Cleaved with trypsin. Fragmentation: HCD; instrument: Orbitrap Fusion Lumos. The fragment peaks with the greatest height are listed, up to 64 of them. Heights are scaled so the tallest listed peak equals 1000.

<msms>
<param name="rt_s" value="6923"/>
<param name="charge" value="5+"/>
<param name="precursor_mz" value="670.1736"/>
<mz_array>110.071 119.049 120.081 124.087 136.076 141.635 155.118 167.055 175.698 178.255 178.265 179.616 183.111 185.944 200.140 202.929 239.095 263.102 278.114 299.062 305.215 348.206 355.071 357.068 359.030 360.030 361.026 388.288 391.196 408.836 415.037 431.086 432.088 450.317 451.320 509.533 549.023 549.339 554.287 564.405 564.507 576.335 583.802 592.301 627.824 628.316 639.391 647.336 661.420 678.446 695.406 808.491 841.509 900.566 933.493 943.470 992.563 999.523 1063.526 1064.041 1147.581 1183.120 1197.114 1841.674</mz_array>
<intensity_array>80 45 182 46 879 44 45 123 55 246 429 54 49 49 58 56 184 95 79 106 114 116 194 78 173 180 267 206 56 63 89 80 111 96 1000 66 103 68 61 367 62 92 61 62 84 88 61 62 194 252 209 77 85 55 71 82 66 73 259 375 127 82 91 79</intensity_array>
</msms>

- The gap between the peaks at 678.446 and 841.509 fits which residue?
  Gap 163.063: tyrosine (Y), residue mass 163.063.

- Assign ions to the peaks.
  y(1) +K(tmtpro) (451.32) | y(2) +L (564.41) | y(3) +N (678.45) | y(4) +Y (841.51) | b(2) +FD (263.10) | b(3) +K(tmtpro) (695.41) | b(3)++ (348.21) | b(4) +I (808.49) | b(7)++ +EDM (592.30) | b(8)++ +A (627.82) | b(15)++ (1063.53) | b(17)++ +PA (1147.58) | b(18)++ +V (1197.11) | y(3)-NH3 (661.42) | int. YN (278.11) | int. LYN (391.20) | H immonium (110.07) | F immonium (120.08) | Y immonium (136.08) | whole tag (305.22)

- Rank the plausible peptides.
  FDK(tmtpro)IEDMAMLTFLHEPAVLYNLK(tmtpro), 90%

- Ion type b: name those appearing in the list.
  b2, b3, b4, b7, b8, b15, b17 and b18.

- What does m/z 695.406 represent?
  The signal at m/z 695.406 is annotated b(3): the first 3 residues (FDK), charge 1+.